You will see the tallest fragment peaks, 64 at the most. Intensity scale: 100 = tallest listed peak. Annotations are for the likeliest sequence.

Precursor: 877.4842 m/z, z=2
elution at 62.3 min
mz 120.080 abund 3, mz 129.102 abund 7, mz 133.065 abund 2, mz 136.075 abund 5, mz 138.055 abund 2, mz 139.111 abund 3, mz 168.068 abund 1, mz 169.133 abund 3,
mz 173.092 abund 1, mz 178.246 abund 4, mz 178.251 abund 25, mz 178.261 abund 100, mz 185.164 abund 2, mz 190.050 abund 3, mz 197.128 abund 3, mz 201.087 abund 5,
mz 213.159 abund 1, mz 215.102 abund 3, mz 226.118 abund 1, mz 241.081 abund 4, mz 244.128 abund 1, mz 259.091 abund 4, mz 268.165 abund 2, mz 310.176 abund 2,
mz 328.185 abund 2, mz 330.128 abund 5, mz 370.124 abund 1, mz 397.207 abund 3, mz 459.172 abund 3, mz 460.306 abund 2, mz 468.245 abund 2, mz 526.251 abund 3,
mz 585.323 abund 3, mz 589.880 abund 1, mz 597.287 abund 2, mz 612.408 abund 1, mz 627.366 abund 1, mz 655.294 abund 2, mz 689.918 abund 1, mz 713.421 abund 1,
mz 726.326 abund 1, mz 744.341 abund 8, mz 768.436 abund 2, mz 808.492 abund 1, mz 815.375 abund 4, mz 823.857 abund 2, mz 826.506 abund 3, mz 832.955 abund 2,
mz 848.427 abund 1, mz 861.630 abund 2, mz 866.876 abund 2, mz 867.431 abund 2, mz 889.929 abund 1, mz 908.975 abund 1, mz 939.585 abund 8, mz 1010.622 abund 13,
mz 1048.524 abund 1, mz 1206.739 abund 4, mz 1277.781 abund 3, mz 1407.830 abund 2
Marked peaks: y2-H2O at 201.087 | b2 at 215.102 | internal APV at 268.165 | b3-H2O at 310.176 | b3 at 328.185 | y3-H2O at 330.128 | internal PVAE at 397.207 | y4-H2O at 459.172 | internal PVAEE at 526.251 | b5 at 585.323 | internal PVAEEE at 655.294 | b6 at 713.421 | y7-H2O at 726.326 | y7 at 744.341 | b14^2 at 768.436 | b7-H2O at 808.492 | y8 at 815.375 | b7 at 826.506 | b15^2 at 832.955 | b8 at 939.585 | b9 at 1010.622 | b11 at 1206.739 | b12 at 1277.781
Leading candidate: (+42.01)-ATLKEKLIAPVAEEEA - 99%
PTMs: acetylation on the N-terminus; Formula: C78H132N18O27; From protein: L-lactate dehydrogenase B chain (LDHB, P07195); Location: 2-17; Protein's organism: Homo sapiens; Observed mass: 1752.954 Da; Order not fixed by the main ion series: A1-T2, K4-E5, P10-V11

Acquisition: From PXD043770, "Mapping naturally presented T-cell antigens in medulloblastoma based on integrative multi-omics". The sample originates from Homo sapiens. The workflow contained no protease digestion step. The spectra come from Orbitrap Fusion Lumos, and fragmentation was by HCD.